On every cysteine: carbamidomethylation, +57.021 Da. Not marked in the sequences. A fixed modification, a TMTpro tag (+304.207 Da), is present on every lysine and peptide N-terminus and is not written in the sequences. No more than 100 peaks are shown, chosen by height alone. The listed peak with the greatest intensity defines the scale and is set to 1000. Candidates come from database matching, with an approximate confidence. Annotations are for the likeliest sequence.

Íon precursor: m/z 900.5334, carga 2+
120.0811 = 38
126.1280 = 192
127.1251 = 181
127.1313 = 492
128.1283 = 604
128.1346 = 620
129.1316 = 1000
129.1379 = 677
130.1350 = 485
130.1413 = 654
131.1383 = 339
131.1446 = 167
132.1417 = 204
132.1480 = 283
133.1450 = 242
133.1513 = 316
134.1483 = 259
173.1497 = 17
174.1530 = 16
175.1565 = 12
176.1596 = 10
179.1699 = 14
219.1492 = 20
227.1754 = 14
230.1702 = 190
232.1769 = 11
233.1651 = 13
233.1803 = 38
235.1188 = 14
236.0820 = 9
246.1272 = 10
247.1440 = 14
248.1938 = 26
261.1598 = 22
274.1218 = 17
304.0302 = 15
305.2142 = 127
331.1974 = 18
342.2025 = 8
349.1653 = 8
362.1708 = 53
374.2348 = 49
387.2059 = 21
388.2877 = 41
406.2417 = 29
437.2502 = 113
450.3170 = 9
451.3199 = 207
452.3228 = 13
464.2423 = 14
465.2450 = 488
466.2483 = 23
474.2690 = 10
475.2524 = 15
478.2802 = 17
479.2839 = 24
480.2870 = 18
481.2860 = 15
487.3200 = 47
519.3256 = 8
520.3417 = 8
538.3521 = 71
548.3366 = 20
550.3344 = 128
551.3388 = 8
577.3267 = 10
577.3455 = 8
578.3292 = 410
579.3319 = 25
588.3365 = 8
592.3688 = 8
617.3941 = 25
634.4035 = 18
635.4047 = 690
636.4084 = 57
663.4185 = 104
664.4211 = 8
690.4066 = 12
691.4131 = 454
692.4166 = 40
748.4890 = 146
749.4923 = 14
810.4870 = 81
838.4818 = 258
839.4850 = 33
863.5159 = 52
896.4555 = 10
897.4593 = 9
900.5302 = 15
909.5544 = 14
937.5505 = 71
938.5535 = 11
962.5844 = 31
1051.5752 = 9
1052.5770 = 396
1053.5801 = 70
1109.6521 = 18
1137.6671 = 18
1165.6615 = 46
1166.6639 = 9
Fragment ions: reporter ion (129.1316), y3 (635.4047), reporter ion (129.1379), reporter ion (130.1413), reporter ion (128.1346), reporter ion (128.1283), reporter ion (127.1313), b1 (465.2450), reporter ion (130.1350), b3 (691.4131), b2 (578.3292), b6 (1052.5770), reporter ion (131.1383), reporter ion (133.1513), reporter ion (132.1480), reporter ion (134.1483), b4 (838.4818), reporter ion (133.1450), y1 (451.3199), reporter ion (132.1417), reporter ion (126.1280), reporter ion (127.1251), reporter ion (131.1446), y4 (748.4890), a2 (550.3344), whole tag (305.2142), a1 (437.2502), a3 (663.4185), a4 (810.4870), y2 (538.3521), b5 (937.5505), b6 iso1 (1053.5801), y3 iso1 (636.4084), int. FVD (362.1708), y5 (863.5159), b7 (1165.6615), b3 iso1 (692.4166), F immonium (120.0811), b4 iso1 (839.4850), y6 (962.5844), b2 iso1 (579.3319), y3-H2O (617.3941), b1 iso1 (466.2483), int. LF (261.1598), int. FV-CO (219.1492), y7 (1109.6521), a7 (1137.6671), precursor++ (900.5302), int. LFVD (475.2524), y4 iso1 (749.4923), int. LL (227.1754), int. FV (247.1440), a5 (909.5544), int. LF-CO (233.1651), y1 iso1 (452.3228), b5 iso1 (938.5535), b7 iso1 (1166.6639), y2-H2O (520.3417), a2 iso1 (551.3388), a3 iso1 (664.4211)
Top candidate: CLLFVDIPSK, 99%
Elemental formula: C71[13C]14H140N14[15N]4O21S | Matched intensity: 93% | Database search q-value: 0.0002 | Protein: Regucalcin (Rgn, Q03336) | Residues: 28-37 | Species: Rattus norvegicus | Stretches of unproven order: none

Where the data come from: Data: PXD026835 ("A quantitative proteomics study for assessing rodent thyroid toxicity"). Organism of origin: Rattus norvegicus. Sample details: strain: Wistar (RjHan:WI), male; material: liver; fraction: 1. Proteolysis: trypsin. Which instrument and fragmentation? Q Exactive HF and HCD.